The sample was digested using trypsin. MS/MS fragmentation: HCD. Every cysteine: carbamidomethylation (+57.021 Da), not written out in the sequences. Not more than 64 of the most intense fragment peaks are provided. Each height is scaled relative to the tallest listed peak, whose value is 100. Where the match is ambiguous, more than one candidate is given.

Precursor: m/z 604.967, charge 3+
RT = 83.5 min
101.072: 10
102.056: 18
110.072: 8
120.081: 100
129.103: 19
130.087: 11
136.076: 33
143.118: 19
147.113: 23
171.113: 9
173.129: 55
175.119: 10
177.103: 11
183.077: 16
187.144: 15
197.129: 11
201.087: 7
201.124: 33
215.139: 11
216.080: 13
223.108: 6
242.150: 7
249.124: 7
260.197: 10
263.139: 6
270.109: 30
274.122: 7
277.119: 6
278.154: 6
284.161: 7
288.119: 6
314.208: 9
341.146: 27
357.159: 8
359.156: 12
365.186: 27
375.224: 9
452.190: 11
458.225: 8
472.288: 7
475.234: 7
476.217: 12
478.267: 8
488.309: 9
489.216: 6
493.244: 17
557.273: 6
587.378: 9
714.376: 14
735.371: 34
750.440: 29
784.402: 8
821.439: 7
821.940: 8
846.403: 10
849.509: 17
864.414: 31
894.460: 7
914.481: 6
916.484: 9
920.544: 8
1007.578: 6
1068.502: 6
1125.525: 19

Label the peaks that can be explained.
101.072 imm(Q)
102.056 imm(E)
120.081 imm(F)
129.103 y1-H2O
130.087 y1-NH3
143.118 int LG-CO
147.113 y1
171.113 int LG
173.129 a2
187.144 int TL-CO
197.129 int TL-H2O
201.124 b2
215.139 int TL
242.150 int LQ
249.124 int FE-CO
274.122 int LC
277.119 int FE
278.154 y2
314.208 b3
365.186 y3
458.225 int ELQS
475.234 y4-H2O
476.217 y4-NH3
493.244 y4
557.273 b5-H2O
735.371 y6
784.402 b8-H2O
846.403 y7-H2O
864.414 y7
1068.502 y9
1125.525 y10

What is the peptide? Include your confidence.
#1 TVLCTLGGFEELQSMK [very strong]